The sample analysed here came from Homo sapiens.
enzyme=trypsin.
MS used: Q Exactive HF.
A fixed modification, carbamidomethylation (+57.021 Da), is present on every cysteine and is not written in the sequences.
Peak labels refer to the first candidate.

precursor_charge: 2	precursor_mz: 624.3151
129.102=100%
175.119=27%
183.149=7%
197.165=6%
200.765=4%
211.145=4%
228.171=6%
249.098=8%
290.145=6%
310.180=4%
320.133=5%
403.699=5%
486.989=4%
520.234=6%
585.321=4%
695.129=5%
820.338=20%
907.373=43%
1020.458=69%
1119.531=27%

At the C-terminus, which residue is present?
R = arginine.

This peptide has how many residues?
11 residues in total.

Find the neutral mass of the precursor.
The value is 1246.616 Da, the product of (m/z − 1.00728) and 2.

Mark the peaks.
175.119 [y(1)]; 290.145 [y(2)]; 520.234 [y(4)]; 820.338 [y(7)]; 907.373 [y(8)]; 1020.458 [y(9)]; 1119.531 [y(10)]; 228.171 [b(2)]; 211.145 [b(2)-17]

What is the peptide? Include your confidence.
KVLSGQDTEDR, very strong, 99%